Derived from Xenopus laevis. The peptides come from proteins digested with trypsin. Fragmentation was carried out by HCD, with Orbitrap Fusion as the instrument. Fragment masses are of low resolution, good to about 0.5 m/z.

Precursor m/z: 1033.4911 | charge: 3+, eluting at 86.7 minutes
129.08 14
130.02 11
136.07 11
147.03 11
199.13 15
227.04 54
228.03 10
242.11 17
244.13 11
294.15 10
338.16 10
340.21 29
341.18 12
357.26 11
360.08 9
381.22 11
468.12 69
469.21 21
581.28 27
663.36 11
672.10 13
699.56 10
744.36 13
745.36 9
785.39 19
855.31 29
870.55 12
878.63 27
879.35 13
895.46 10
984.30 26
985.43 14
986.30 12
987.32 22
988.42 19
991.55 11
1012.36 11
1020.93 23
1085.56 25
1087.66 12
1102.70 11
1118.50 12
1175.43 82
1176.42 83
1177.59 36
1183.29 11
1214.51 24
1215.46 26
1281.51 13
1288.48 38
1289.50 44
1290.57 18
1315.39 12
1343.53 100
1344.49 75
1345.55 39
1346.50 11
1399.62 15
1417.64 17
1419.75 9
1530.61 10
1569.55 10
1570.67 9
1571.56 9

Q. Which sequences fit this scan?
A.
  LLDRNQDETEEPELQLGMNEYLSSFK [99%]

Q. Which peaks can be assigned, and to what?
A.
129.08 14 y1-H2O
130.02 11 ?
136.07 11 Imm-Y
147.03 11 y1
199.13 15 a2
227.04 54 b2
228.03 10 ?
242.11 17 ?
244.13 11 ?
294.15 10 y2
338.16 10 ?
340.21 29 ?
341.18 12 ?
357.26 11 ?
360.08 9 ?
381.22 11 y3
468.12 69 y4
469.21 21 y4 13C
581.28 27 y5
663.36 11 ?
672.10 13 ?
699.56 10 ?
744.36 13 y6
745.36 9 ?
785.39 19 b13(2+)
855.31 29 b7
870.55 12 ?
878.63 27 y15(2+)
879.35 13 ?
895.46 10 ?
984.30 26 b8
985.43 14 b8 13C
986.30 12 ?
987.32 22 y8
988.42 19 ?
991.55 11 ?
1012.36 11 ?
1020.93 23 ?
1085.56 25 b9
1087.66 12 ?
1102.70 11 ?
1118.50 12 y9
1175.43 82 y10
1176.42 83 ?
1177.59 36 ?
1183.29 11 ?
1214.51 24 b10
1215.46 26 ?
1281.51 13 ?
1288.48 38 y11
1289.50 44 ?
1290.57 18 ?
1315.39 12 ?
1343.53 100 b11
1344.49 75 b11 13C
1345.55 39 ?
1346.50 11 ?
1399.62 15 y12-NH3
1417.64 17 ?
1419.75 9 ?
1530.61 10 ?
1569.55 10 b13
1570.67 9 b13 13C
1571.56 9 ?